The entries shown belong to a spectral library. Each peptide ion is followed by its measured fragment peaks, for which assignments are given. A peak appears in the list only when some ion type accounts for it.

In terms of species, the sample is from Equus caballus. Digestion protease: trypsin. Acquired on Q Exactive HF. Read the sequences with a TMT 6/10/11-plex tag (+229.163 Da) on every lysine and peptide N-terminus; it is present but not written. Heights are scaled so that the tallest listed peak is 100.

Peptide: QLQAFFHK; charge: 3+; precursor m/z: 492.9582
110.072: 56 (H immonium)
120.081: 100 (F immonium)
230.170: 50 (cleaved tag)
242.149: 2 (int LQ)
257.139: 3 (int FH-28)
257.171: 20 (y2^2)
285.134: 5 (int FH)
330.233: 5 (a1)
330.705: 2 (y3^2)
358.228: 29 (b1)
359.249: 2 (y1-17)
376.275: 52 (y1)
431.244: 3 (y5-17^2)
443.318: 4 (a2)
471.313: 26 (b2)
513.335: 28 (y2)
571.377: 5 (a3)
599.371: 45 (b3)
642.414: 5 (a4)
660.403: 8 (y3)
670.409: 30 (b4)
789.482: 6 (a5)
807.473: 3 (y4)
817.477: 9 (b5)
878.510: 2 (y5)
Estimated probability: 99%

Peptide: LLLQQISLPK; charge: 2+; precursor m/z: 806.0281
230.170: 100 (cleaved tag)
242.150: 5 (int LQ)
257.124: 5 (int QQ)
315.258: 18 (a1)
343.254: 36 (b1)
370.208: 3 (int LQQ)
376.275: 27 (y1)
428.344: 5 (a2)
456.338: 41 (b2)
473.329: 94 (y2)
483.292: 2 (int LLQQ)
541.429: 4 (a3)
569.422: 23 (b3)
586.413: 7 (y3)
669.487: 3 (a4)
673.444: 16 (y4)
697.481: 19 (b4)
786.528: 7 (y5)
797.546: 5 (a5)
825.539: 22 (b5)
897.560: 3 (y6-17)
914.584: 3 (y6)
938.624: 11 (b6)
1007.647: 8 (b7-18)
1025.658: 10 (b7)
1042.644: 4 (y7)
1120.729: 5 (b8-18)
1138.742: 3 (b8)
1155.730: 3 (y8)
Estimated probability: 99%

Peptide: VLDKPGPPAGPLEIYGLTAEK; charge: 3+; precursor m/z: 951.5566
136.076: 5 (Y immonium)
155.081: 5 (int PG)
183.149: 4 (int PL-28)
211.144: 5 (int PL)
230.170: 100 (cleaved tag)
268.165: 3 (int GPL)
301.243: 17 (a1)
329.238: 24 (b1)
334.176: 3 (int IYG)
340.186: 8 (int PLE)
376.275: 39 (y1)
442.322: 13 (b2)
455.317: 6 (int KP)
457.807: 22 (b4^2)
477.245: 3 (int PGPPAG)
505.318: 25 (y2)
512.339: 4 (int KPG)
534.844: 34 (b6^2)
557.349: 65 (b3)
576.355: 27 (y3)
583.371: 18 (b7^2)
631.897: 6 (b8^2)
667.416: 29 (b9^2)
677.403: 38 (y4)
695.926: 36 (b10^2)
744.452: 5 (b11^2)
790.487: 12 (y5)
800.994: 22 (b12^2)
847.508: 44 (y6)
865.516: 52 (b13^2)
886.613: 5 (a4)
893.003: 7 (y15^2)
914.608: 21 (b4)
922.059: 11 (b14^2)
1010.571: 40 (y7)
1032.101: 4 (b16^2)
1068.681: 12 (b6)
1123.656: 13 (y8)
1148.667: 4 (y18^2)
1252.698: 6 (y9)
1333.823: 4 (b9)
1390.847: 6 (b10)
1462.834: 4 (y11)
1519.857: 5 (y12)
Estimated probability: 99%

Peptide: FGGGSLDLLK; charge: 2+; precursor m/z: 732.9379
120.081: 38 (F immonium)
230.170: 100 (cleaved tag)
349.243: 9 (a1)
376.275: 29 (y1)
377.238: 11 (b1)
434.260: 6 (b2)
489.359: 11 (y2)
602.444: 21 (y3)
607.340: 5 (a5)
635.335: 12 (b5)
717.470: 5 (y4)
748.418: 7 (b6)
863.446: 40 (b7)
976.530: 10 (b8)
1088.652: 8 (y9)
1089.611: 7 (b9)
Estimated probability: 99%